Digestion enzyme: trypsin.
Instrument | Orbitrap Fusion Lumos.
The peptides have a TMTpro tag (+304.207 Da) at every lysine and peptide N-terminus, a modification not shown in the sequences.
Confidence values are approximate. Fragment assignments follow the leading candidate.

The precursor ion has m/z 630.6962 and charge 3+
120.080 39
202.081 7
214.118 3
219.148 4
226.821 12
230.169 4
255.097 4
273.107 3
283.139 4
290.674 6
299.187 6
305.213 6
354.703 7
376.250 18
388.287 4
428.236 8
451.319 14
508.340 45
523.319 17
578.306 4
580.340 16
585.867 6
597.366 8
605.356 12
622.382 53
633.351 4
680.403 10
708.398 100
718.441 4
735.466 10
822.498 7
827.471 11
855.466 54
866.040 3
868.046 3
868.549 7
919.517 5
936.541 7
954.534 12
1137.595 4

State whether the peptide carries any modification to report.
None to report.

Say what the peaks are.
120.080 = imm(F), 202.081 = internal-NS, 214.118 = internal-VN, 305.213 = tag ion, 376.250 = b1, 451.319 = y1, 508.340 = y2, 523.319 = b2, 580.340 = b3, 605.356 = y3-17, 622.382 = y3, 680.403 = a4, 708.398 = b4, 718.441 = y4-17, 735.466 = y4, 822.498 = y5, 827.471 = a5, 855.466 = b5, 919.517 = y6-17, 936.541 = y6, 954.534 = b6, 1137.595 = b8-18

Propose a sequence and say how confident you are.
AFGQFVNSLNGK
Chance of being right: 99%

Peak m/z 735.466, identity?
Peak m/z 735.466 -> y4: the last 4 residues (LNGK), charge 1+.

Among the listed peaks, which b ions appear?
b1, b2, b3, b4, b5 and b6.